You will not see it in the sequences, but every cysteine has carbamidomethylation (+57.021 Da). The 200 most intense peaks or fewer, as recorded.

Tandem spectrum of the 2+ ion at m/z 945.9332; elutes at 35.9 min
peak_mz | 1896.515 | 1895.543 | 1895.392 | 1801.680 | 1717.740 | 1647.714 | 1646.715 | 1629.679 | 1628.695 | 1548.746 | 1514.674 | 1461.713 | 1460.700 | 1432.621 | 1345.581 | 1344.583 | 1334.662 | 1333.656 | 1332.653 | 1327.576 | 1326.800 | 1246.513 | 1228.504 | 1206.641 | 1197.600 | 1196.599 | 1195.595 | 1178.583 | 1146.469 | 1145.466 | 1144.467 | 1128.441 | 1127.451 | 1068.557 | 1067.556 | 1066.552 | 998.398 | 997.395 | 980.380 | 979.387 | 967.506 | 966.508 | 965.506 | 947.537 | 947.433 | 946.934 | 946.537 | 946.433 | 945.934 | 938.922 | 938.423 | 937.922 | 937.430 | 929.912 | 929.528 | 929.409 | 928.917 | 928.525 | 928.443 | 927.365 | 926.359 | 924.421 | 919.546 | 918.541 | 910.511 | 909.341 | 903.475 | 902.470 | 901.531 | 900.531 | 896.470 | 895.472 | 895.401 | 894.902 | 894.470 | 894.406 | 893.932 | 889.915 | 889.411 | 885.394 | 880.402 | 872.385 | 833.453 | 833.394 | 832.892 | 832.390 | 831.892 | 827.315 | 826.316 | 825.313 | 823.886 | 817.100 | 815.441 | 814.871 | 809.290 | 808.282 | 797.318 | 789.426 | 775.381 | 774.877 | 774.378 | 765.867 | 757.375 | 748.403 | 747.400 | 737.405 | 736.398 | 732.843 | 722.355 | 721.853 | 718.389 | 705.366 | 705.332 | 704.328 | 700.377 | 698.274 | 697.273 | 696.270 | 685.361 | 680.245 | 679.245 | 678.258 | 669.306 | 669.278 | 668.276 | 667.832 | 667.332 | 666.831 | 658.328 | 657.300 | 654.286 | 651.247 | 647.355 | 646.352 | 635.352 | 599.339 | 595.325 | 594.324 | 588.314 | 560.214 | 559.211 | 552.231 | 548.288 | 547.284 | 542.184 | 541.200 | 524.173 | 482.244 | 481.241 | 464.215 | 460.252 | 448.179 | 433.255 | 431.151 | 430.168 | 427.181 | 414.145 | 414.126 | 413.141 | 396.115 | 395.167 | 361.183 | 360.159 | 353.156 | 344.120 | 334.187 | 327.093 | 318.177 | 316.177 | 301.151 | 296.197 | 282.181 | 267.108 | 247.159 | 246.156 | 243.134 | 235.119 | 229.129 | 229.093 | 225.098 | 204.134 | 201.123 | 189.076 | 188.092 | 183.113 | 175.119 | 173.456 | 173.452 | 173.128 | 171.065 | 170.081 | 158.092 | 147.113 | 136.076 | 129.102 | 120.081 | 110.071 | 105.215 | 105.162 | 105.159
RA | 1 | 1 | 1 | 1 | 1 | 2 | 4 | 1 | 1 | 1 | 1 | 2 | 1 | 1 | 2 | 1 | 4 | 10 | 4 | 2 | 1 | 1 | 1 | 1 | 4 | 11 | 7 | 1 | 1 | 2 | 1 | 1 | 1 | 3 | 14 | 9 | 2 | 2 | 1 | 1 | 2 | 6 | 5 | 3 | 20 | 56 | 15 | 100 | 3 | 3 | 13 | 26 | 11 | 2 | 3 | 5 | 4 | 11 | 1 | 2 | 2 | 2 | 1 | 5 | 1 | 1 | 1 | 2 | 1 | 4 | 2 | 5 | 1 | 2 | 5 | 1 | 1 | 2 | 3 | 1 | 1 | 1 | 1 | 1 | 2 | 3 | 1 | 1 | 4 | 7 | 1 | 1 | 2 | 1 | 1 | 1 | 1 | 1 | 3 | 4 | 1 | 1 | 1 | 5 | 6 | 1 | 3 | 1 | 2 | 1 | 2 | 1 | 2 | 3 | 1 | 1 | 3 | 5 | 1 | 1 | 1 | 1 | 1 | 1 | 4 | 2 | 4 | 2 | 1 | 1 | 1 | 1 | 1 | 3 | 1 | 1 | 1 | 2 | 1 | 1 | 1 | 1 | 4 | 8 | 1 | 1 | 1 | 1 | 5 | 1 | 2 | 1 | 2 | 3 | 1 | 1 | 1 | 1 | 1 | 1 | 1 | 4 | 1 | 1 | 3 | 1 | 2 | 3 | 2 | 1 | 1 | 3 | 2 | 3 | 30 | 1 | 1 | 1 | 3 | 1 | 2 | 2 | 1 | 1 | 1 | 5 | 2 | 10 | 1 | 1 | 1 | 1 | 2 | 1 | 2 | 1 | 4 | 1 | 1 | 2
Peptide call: NNDSQHETAFTVSVDAR - high
Theoretical neutral mass: 1889.8504 Da
Mass error: +0.8 ppm
Share of listed intensity explained: 29%
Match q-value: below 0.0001
Measured neutral mass: 1889.852 Da
Order taken from the database: none
Fragment ions:
110.071: immonium H
120.081: immonium F
158.092: y1-NH3
173.128: internal TV-CO
175.119: y1
183.113: internal TV-H2O
201.123: internal TV
229.093: b2
229.129: y2-NH3
246.156: y2
247.159: y2 isotope
267.108: internal HE
327.093: b3-NH3
344.120: b3
353.156: internal SQH
361.183: y3
395.167: internal QHE
413.141: b4-H2O
414.126: b4-NH3
431.151: b4
460.252: y4
541.200: b5-H2O
542.184: b5-NH3
547.284: y5
548.288: y5 isotope
559.211: b5
646.352: y6
647.355: y6 isotope
666.831: y12++
668.276: a6
669.278: a6 isotope
678.258: b6-H2O
679.245: b6-NH3
696.270: b6
697.273: b6 isotope
698.274: b6 2nd isotope
721.853: y13-H2O++
747.400: y7
748.403: y7 isotope
765.867: y14-NH3++
774.378: y14++
797.318: a7
808.282: b7-NH3
825.313: b7
826.316: b7 isotope
827.315: b7 2nd isotope
831.892: y15++
880.402: y16-NH3++
894.470: y8
895.472: y8 isotope
896.470: y8 2nd isotope
909.341: b8-NH3
926.359: b8
927.365: b8 isotope
945.934: precursor++
965.506: y9
966.508: y9 isotope
967.506: y9 2nd isotope
979.387: b9-H2O
997.395: b9
998.398: b9 isotope
1066.552: y10
1144.467: b10
1195.595: y11
1332.653: y12
1344.583: b12
1460.700: y13
1461.713: y13 isotope
1628.695: b15-NH3

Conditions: The study's record names Sulfurospirillum multivorans and Sulfurospirillum cavolei NBRC 109482. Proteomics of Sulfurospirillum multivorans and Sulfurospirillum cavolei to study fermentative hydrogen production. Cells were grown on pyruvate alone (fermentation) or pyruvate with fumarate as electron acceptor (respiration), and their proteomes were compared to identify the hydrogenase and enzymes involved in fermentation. Conditions of this sample: material: cells; extract: crude extract, short SDS gel cleanup. Protease: trypsin. Acquisition details: instrument Orbitrap Fusion, fragmentation HCD.